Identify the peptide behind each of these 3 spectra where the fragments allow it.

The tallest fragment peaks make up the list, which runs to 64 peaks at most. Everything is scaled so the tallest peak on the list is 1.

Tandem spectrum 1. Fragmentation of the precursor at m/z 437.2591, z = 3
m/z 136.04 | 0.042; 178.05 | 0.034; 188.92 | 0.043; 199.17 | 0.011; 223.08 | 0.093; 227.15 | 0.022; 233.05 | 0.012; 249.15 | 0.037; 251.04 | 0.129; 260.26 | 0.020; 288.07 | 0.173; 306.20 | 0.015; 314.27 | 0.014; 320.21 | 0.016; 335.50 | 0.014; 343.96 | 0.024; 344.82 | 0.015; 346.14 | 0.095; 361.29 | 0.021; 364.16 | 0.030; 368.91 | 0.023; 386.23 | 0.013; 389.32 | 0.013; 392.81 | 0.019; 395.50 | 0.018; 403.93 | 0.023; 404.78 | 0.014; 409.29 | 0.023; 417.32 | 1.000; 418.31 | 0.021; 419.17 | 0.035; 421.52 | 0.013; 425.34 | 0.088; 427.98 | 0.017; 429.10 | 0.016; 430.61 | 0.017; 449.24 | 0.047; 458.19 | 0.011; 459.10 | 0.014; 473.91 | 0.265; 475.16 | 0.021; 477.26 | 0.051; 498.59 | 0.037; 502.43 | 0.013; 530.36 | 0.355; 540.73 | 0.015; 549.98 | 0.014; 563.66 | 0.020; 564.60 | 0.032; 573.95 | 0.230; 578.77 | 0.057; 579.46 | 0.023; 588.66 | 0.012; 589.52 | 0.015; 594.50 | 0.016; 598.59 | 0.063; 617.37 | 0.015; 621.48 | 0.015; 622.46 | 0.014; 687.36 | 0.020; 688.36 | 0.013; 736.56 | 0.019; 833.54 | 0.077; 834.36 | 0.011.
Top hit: YSLIPPHLTLR
Match probability: 0.99
Matched intensity: 69%; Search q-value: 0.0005; From protein: Putative phosphoesterase YjcG (yjcG, O31629); Termini: one end was not made by the enzyme; Residues whose order the peaks leave open: P6-T9, L10-R11
Identified fragments:
223.08	a(2)
251.04	b(2)
288.07	y(2)
346.14	b(3)-H2O
364.16	b(3)
368.91	y(6)²⁺
417.32	y(7)²⁺
449.24	a(4)
473.91	y(8)²⁺
477.26	b(4)
530.36	y(9)²⁺
573.95	y(10)²⁺
833.54	y(7)
834.36	y(7)+i

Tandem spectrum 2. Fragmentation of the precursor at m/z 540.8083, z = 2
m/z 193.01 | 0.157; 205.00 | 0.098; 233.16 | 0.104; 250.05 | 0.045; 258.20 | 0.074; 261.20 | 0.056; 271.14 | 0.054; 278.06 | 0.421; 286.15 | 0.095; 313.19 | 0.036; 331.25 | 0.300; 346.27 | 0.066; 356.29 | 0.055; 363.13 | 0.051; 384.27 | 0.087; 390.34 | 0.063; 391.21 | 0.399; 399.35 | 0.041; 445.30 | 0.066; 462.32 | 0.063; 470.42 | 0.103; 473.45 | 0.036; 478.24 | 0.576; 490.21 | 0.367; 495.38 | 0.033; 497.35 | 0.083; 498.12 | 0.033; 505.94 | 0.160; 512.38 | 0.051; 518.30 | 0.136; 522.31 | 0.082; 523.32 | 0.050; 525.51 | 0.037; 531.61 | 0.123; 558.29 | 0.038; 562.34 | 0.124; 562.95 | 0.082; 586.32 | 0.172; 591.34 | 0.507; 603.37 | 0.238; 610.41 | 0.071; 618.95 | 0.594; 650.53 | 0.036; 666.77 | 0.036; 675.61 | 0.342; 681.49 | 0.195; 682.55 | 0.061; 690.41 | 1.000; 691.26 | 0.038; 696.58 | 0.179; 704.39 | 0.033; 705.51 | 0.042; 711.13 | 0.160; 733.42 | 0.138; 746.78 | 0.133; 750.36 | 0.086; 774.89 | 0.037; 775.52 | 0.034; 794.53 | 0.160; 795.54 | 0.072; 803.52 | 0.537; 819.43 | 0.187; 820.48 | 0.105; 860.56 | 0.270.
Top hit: (cam)-YGIVLFPSK
Match probability: 0.80
Identified fragments:
193.01	a(1)
250.05	a(2)
278.06	b(2)
313.19	y(3)-H2O
331.25	y(3)
363.13	a(3)
391.21	b(3)
478.24	y(4)
490.21	b(4)
531.61	parent-H2O²⁺
591.34	y(5)
603.37	b(5)
690.41	y(6)
691.26	y(6)+i
750.36	b(6)
803.52	y(7)
819.43	a(7)
860.56	y(8)

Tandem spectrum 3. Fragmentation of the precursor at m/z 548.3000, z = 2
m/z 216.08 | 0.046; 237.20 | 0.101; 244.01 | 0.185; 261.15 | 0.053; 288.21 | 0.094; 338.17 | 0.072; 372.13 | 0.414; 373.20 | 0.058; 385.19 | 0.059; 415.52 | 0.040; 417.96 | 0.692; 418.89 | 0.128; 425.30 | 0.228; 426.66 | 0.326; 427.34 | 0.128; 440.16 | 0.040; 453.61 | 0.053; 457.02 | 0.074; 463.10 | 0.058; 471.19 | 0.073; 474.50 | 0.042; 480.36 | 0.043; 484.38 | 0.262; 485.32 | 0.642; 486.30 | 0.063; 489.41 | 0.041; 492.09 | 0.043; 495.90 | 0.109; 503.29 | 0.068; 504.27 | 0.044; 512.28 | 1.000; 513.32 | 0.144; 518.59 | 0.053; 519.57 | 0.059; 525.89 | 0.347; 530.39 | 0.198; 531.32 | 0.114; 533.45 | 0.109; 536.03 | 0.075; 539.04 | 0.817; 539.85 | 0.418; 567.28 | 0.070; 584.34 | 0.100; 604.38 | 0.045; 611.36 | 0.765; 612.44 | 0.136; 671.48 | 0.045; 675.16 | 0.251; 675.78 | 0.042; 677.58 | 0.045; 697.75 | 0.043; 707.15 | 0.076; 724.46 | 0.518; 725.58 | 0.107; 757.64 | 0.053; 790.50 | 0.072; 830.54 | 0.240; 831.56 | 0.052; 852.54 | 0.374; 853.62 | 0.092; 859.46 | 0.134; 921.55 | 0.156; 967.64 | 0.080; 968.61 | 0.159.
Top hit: (cam)-ADQLVSHLR
Match probability: 0.85
Matched intensity: 60%; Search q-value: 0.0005; From protein: Putative phosphoesterase YjcG (yjcG, O31629); Residues whose order the peaks leave open: none
Identified fragments:
216.08	a(2)
244.01	b(2)
288.21	y(2)
372.13	b(3)
373.20	b(3)+i
425.30	y(3)
426.66	y(7)²⁺
484.38	y(8)²⁺
485.32	b(4)
486.30	b(4)+i
512.28	y(4)
513.32	y(4)+i
539.04	parent-H2O²⁺
567.28	b(5)-NH3
584.34	b(5)
611.36	y(5)
612.44	y(5)+i
671.48	b(6)
724.46	y(6)
725.58	y(6)+i
790.50	b(7)-H2O
852.54	y(7)
853.62	y(7)+i
921.55	b(8)
967.64	y(8)

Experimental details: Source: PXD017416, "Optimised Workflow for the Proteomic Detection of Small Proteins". Sample from Bacillus subtilis subsp. subtilis str. 168. The digestion used trypsin. Note that fragmentation was by CID. The fragment scans are low resolution (about ±0.5 m/z).